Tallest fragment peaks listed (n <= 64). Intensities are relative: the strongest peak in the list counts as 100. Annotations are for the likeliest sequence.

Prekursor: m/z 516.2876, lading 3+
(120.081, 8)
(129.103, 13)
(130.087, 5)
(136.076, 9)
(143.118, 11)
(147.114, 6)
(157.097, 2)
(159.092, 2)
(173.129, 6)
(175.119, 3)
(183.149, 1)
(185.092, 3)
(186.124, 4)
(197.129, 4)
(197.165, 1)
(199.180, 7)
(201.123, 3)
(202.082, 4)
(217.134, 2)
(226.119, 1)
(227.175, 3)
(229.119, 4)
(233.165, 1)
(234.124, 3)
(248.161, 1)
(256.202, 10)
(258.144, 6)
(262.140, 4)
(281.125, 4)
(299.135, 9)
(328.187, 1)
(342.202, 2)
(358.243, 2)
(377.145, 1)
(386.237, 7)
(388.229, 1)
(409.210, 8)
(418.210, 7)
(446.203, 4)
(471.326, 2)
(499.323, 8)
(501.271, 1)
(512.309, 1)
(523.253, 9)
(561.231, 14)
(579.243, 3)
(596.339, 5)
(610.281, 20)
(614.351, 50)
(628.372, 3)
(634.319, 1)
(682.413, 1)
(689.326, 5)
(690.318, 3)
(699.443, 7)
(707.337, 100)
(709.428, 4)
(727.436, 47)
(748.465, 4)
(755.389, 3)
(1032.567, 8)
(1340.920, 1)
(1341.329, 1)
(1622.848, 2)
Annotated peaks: 147.114: y1 +K, 262.140: y2 +D, 409.210: y3 +F, 523.253: y4 +N, 610.281: y5 +S, 707.337: y6 +P, 386.237: b4, 499.323: b5 +I, 614.351: b6 +D, 727.436: b7 +L, 129.103: y1-H2O, 130.087: y1-NH3, 689.326: y6-H2O, 690.318: y6-NH3, 596.339: b6-H2O, 709.428: b7-H2O, 358.243: a4, 471.326: a5, 699.443: a7, 157.097: int PS-CO, 185.092: int PS, 199.180: int LI-CO, 201.123: int ID-CO, 202.082: int SN, 227.175: int LI, 229.119: int ID, 258.144: int SAV, 281.125: int PSN-H2O, 299.135: int PSN, 328.187: int VID, 342.202: int IDL, 377.145: int NFD, 446.203: int PSNF, 561.231: int PSNFD, 120.081: imm(F)
Proposed peptide: KSAVIDLIPSNFDK (confidence 99%)
Modified residues: none
Chemical formula: C70H115N17O22
Monoisotopic mass: 1545.8403 Da
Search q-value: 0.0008
Order taken from the database: K1-V4

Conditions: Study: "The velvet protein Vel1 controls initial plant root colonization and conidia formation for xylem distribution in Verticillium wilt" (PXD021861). Species sampled: Verticillium dahliae JR2. The sample: strain: JR2; material: mycelium; medium: potato dextrose medium; time: 72 h growth; extract: GFP-Trap affinity pull-down. enzyme=trypsin. Data were collected on Q Exactive HF. Where isotope peaks gave a fragment's charge, it was converted to its singly charged m/z.